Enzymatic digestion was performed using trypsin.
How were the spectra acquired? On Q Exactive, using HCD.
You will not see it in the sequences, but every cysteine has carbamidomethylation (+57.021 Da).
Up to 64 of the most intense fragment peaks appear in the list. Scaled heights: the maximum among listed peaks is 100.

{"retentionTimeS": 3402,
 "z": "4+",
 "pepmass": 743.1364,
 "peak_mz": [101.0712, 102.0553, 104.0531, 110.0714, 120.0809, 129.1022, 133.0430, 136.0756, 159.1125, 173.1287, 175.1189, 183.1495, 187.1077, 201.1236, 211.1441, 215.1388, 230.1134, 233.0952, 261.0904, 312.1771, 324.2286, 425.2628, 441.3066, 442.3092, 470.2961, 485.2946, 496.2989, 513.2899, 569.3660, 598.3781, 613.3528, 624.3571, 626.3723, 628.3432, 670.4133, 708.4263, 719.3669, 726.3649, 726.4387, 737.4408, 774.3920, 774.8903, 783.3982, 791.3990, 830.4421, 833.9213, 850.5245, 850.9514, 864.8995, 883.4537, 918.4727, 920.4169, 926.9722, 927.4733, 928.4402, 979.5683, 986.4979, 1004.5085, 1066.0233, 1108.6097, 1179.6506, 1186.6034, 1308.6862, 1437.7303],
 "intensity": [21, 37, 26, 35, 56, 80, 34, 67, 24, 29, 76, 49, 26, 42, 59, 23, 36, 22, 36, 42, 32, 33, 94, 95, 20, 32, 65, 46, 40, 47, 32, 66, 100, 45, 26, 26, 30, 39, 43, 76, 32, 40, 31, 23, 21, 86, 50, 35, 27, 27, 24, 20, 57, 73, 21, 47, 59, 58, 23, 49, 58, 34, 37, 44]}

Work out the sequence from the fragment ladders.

Precursor (4+) at m/z 743.1364: neutral mass 2968.516 Da.

y-ion series, C-terminus onward, starting at 19.018 (water plus a proton):
y1 175.1189: +156.1011 = R
y2 312.1771: +137.0582 = H
y3 425.2628: +113.0857 = L/I
y4 496.2989: +71.0361 = A
y5 624.3571: +128.0582 = Q
y6 737.4408: +113.0837 = L/I
y7 850.5245: +113.0837 = L/I
y8 979.5683: +129.0438 = E
y9 1108.6097: +129.0414 = E
y10 1179.6506: +71.0409 = A
y11 1308.6862: +129.0356 = E
y12 1437.7303: +129.0441 = E
Last y ion to MH+: 1531.79 = a gap, not read here

The b ladder begins at 1.007 (a proton) and is read from the N-terminus:
b? 470.2961: +469.2888 = a gap, not read here
b? 569.3660: +99.0699 = V
b? 670.4133: +101.0473 = T
b? 830.4421: +160.0288 = C(+57.02)
b? 1004.5085: +174.0664 = possibly S + S

The complement of y 1437.7303 lies 528.29 from b 1004.5085: a gap, not read here

That gives {469.2888}VTC{174.0664}{528.29}EEAEELLQALHR; these steps do not settle the rest. L = Leu or Ile.

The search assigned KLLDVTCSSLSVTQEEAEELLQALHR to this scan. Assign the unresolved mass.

469.2888 = KLLD (calculated 469.290)
174.0664 = SS (calculated 174.064)
528.29 = LSVTQ (calculated 528.291)
The peptide's calculated mass is 2968.518 Da.

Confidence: 0.99
Assignments: 101.0712 (imm(Q)); 102.0553 (imm(E)); 110.0714 (imm(H)); 133.0430 (imm(C(cam))); 159.1125 (internal SV-CO); 173.1287 (internal VT-CO); 175.1189 (y(1)); 187.1077 (internal SV); 201.1236 (internal VT); 230.1134 (internal TQ); 312.1771 (y(2)); 425.2628 (y(3)); 470.2961 (b(4)); 496.2989 (y(4)); 569.3660 (b(5)); 624.3571 (y(5)); 670.4133 (b(6)); 719.3669 (y(12)(2+)); 737.4408 (y(6)); 774.3920 (y(13)-H2O(2+)); 774.8903 (y(13)-NH3(2+)); 783.3982 (y(13)(2+)); 830.4421 (b(7)); 833.9213 (y(14)(2+)); 850.5245 (y(7)); 883.4537 (y(15)(2+)); 926.9722 (y(16)(2+)); 927.4733 (y(16)(2+)+i); 979.5683 (y(8)); 986.4979 (b(9)-H2O); 1004.5085 (b(9)); 1108.6097 (y(9)); 1179.6506 (y(10)); 1186.6034 (b(11)-H2O); 1308.6862 (y(11)); 1437.7303 (y(12))